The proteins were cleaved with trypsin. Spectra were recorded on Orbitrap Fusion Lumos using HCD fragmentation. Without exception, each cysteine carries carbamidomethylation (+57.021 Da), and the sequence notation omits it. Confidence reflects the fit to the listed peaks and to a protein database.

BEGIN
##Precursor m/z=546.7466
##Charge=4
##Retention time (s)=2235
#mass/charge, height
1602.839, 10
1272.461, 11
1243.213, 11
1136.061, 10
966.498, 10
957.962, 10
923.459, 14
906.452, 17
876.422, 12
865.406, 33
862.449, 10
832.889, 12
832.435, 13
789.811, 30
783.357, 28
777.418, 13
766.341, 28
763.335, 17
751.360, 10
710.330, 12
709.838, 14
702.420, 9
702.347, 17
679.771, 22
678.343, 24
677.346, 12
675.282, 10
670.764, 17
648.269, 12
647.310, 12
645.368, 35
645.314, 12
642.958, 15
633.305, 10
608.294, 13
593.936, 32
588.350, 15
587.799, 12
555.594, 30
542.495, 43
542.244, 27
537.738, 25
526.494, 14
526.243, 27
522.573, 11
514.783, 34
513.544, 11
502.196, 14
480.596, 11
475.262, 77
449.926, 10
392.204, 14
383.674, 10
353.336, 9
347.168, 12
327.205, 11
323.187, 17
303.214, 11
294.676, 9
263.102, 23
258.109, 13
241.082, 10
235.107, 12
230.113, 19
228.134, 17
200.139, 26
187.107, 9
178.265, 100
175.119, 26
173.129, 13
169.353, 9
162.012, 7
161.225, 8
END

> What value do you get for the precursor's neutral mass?
2182.957 Da [(m/z − 1.00728) × 4].

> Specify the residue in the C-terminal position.
Lysine [K].

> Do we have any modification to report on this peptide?
Yes. Modification entry: oxidation on M6.

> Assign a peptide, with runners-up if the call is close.
QEFDVM[Oxidation]EDHAGTYGLGDRK
Certainty: confident
Other contenders: none close

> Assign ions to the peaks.
228.134 -> int. GLG | 230.113 -> a2 | 235.107 -> int. FD-CO | 241.082 -> b2-NH3 | 258.109 -> b2 | 263.102 -> int. FD | 294.676 -> y5^2+ | 303.214 -> y2 | 323.187 -> y6^2+ | 392.204 -> y11^3+ | 475.262 -> y4 | 502.196 -> b4-H2O | 522.573 -> y14^3+ | 542.244 -> precursor-H2O^4+ | 542.495 -> precursor-NH3^4+ | 555.594 -> y15^3+ | 587.799 -> y11^2+ | 588.350 -> y5 | 593.936 -> y16^3+ | 642.958 -> y17^3+ | 645.314 -> y12^2+ | 645.368 -> y6 | 679.771 -> b12-H2O^2+ | 709.838 -> y13^2+ | 751.360 -> y14-CH4SO^2+ | 783.357 -> y14^2+ | 789.811 -> b14-H2O^2+ | 832.889 -> y15^2+ | 966.498 -> y9